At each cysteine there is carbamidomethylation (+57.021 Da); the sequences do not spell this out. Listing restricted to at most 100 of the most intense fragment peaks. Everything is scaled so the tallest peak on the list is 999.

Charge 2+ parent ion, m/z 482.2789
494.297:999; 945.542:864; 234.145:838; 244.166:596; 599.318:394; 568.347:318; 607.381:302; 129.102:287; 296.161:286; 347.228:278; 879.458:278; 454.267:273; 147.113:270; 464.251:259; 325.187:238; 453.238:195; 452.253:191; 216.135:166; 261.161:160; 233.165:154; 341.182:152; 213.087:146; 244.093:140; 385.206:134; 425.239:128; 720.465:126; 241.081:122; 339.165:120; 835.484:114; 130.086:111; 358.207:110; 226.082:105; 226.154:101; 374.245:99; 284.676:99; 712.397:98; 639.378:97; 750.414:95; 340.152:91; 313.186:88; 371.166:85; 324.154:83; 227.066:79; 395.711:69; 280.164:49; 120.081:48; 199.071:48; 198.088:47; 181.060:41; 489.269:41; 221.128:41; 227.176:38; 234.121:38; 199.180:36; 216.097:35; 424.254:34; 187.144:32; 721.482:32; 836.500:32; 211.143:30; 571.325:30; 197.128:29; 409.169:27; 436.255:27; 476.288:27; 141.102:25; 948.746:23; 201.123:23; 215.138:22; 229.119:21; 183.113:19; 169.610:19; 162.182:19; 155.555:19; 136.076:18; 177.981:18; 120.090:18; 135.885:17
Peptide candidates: {"QDLIFISK": 0.99}
PTMs: none
Molecular formula: C45H74N10O13
Monoisotopic mass: 962.5437 Da
Mass error: -0.5 ppm
Share of listed intensity explained: 51%
Protein match: Protein EFR3 homolog cmp44E isoform X1 (LOC113493743, A0A7E5VGU1)
Species: Trichoplusia ni
Neutral mass: 962.543 Da
Order not shown by the fragments: none
Peak labels: immonium F = 120.08, y1-H2O+ = 129.10, y1-NH3+ = 130.09, y1+ = 147.11, internal IS-H2O = 183.11, internal LI-CO = 199.18, internal IS = 201.12, a2+ = 216.10, y2-H2O+ = 216.14, b2-H2O+ = 226.08, b2-NH3+ = 227.07, internal LI = 227.18, internal DL = 229.12, internal IF-CO = 233.17, y2+ = 234.15, b2+ = 244.09, internal IF = 261.16, b3-H2O+ = 339.17, b3-NH3+ = 340.15, y3+ = 347.23, internal LIF = 374.25, b4-H2O+ = 452.25, b4-NH3+ = 453.24, y4-H2O+ = 476.29, internal DLIF = 489.27, y4+ = 494.30, b5-H2O+ = 599.32, y5+ = 607.38, b6-H2O+ = 712.40, y6+ = 720.47, y7+ = 835.48

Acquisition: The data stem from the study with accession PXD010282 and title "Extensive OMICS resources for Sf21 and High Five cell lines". The study's record names Spodoptera frugiperda and Trichoplusia ni. Proteins were digested with trypsin. Note that fragments of known charge are reported as if singly charged.